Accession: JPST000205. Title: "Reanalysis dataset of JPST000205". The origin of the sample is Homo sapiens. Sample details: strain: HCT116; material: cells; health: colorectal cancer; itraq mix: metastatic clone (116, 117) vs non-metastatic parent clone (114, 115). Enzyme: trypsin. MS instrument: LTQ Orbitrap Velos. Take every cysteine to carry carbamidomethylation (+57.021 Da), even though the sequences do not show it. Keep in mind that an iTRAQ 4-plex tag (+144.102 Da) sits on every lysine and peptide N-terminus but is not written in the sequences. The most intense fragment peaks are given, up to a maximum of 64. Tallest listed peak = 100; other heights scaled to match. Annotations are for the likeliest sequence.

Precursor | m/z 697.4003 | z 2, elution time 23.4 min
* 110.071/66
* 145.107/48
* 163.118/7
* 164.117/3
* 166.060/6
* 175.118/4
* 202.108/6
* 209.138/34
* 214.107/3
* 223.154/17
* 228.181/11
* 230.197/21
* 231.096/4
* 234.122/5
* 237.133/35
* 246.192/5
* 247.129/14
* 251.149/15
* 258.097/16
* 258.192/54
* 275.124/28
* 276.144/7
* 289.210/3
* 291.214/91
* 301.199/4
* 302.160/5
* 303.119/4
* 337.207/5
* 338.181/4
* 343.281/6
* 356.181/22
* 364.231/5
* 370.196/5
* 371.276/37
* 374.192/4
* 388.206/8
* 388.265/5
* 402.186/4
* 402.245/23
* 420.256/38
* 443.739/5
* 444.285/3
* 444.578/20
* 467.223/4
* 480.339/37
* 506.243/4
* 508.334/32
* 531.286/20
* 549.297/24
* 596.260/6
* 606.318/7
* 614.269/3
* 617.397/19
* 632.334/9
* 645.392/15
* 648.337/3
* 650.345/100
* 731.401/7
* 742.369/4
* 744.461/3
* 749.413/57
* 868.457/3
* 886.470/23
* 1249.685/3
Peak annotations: y1 +K = 291.214 | y2 +E = 420.256 | y3 +E = 549.297 | y4 +T = 650.345 | y5 +V = 749.413 | y6 +H = 886.470 | y6 2+ = 443.739 | b1 +L = 258.192 | b2 +L = 371.276 | b3 +H = 508.334 | b4 +H = 645.392 | b5 +V = 744.461 | y2-H2O = 402.245 | y3-H2O = 531.286 | y4-H2O = 632.334 | y5-H2O = 731.401 | y6-H2O = 868.457 | a1 = 230.197 | a2 = 343.281 | a3 = 480.339 | a4 = 617.397 | int HV-CO = 209.138 | int LH-CO = 223.154 | int TE = 231.096 | int HV = 237.133 | int HH-CO = 247.129 | int LH = 251.149 | int HH = 275.124 | int HVT = 338.181 | int HHV = 374.192 | int LHH = 388.206 | int HVTE = 467.223 | imm H = 110.071 | cleaved tag = 145.107
Putative peptide: LLHHVTEEK - 99%
Mods: only the fixed ones | Error: -7.8 ppm | Share of listed intensity explained: 83% | Cleavages seen: 8 of 8 | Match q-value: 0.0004 | Protein: Ribonuclease H2 subunit B (RNASEH2B, Q5TBB1) | Position in protein: 137-145 | Species: Homo sapiens | Order not shown by the fragments: none